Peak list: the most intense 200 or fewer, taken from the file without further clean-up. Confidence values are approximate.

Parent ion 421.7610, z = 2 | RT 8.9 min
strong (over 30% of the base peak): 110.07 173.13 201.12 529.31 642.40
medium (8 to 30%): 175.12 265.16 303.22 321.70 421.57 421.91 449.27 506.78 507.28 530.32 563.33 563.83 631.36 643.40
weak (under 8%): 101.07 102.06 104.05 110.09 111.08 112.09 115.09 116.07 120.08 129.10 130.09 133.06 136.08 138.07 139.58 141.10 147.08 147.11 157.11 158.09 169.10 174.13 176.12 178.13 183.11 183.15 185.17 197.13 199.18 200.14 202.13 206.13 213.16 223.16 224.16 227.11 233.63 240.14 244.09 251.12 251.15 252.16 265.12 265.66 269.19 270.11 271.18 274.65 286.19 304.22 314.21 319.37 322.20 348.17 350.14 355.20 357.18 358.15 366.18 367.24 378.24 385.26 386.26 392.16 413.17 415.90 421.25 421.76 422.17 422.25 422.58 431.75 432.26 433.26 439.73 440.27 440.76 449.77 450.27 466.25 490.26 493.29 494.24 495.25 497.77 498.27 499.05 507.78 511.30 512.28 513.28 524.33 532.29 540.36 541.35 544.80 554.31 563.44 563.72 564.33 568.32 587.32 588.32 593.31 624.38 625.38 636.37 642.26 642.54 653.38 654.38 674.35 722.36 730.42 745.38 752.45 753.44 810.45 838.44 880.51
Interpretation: SLLPEKR
Probability correct: 0.99
Mods: none | Calculated monoisotopic mass: 841.5022 Da | Error: +6.3 ppm | Matched intensity: 55% | Backbone bonds with an ion: 6 of 6 | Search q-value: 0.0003 | Residues the ladder does not order: none
Labelled peaks:
immonium E: 102.06
immonium R-NH3: 112.09
y1-H2O: 157.11
y1-NH3: 158.09
a2: 173.13
a2 iso1: 174.13
y1: 175.12
y1 iso1: 176.12
b2-H2O: 183.11
b2: 201.12
b2 iso1: 202.13
internal PE: 227.11
y4++: 265.16
y4++ iso1: 265.66
y2-NH3: 286.19
y2: 303.22
y2 iso1: 304.22
b3: 314.21
y5++: 321.70
y5++ iso1: 322.20
internal PEK: 355.20
y6++: 378.24
precursor++: 421.76
y3: 432.26
y3 iso1: 433.26
y4-H2O: 511.30
y4-NH3: 512.28
y4-NH3 iso1: 513.28
y4: 529.31
y4 iso1: 530.32
y5-NH3: 625.38
y5: 642.40
y5 iso1: 643.40
Probable second peptide in the scan: HLDQVERPLR (3+, m/z 421.57): b2 251.15, b3 366.18, y3 385.26, b4 494.24, b5 593.31

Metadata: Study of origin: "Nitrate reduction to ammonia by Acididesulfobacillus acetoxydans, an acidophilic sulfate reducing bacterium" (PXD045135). The sample material stems from Acididesulfobacillus acetoxydans. Conditions of this sample: strain: DSM 29876; material: cells; medium: anoxic basal medium with glycerol and yeast extract; time: mid-exponential phase; treatment: nitrate as electron acceptor (20 mM nitrate). Proteolysis was carried out with trypsin. Fragment spectra were generated by HCD and measured on Orbitrap Exploris 480.